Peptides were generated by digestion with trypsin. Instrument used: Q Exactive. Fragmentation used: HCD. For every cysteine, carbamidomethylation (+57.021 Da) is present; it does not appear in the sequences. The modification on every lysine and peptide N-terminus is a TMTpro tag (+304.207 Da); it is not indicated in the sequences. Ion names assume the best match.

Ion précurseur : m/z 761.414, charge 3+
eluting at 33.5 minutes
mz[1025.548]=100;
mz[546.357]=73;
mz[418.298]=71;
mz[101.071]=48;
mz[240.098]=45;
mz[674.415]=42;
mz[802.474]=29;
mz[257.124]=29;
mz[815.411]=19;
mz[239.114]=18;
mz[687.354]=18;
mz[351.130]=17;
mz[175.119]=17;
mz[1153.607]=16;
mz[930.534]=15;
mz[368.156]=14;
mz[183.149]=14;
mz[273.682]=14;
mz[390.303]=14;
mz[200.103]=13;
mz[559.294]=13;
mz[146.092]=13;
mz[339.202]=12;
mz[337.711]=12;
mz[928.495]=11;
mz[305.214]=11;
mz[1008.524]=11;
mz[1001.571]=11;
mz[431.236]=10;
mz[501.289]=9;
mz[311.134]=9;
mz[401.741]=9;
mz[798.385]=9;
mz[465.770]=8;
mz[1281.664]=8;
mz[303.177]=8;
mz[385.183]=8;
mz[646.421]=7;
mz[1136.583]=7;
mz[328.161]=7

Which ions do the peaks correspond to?
y1+ (175.12) | y2+ (303.18) | y3+ (431.24) | y4+ (559.29) | y5+ (687.35) | y6+ (815.41) | y7+ (928.50) | y8+ (1025.55) | y9+ (1153.61) | y10+ (1281.66) | b1+ (418.30) | b2+ (546.36) | b3+ (674.42) | b4+ (802.47) | b5+ (930.53) | b6+ (1001.57) | y6-NH3+ (798.39) | y8-NH3+ (1008.52) | y9-NH3+ (1136.58) | a1+ (390.30) | a3+ (646.42) | int QA (200.10) | int QQ (257.12) | int QQA (328.16) | int QPL (339.20) | int QQQ (385.18) | Imm-Q (101.07) | whole tag (305.21)

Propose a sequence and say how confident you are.
#1 LQQQQAQQPLQQQQQR [very high, 99%]

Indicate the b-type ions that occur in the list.
b1, b2, b3, b4, b5 and b6.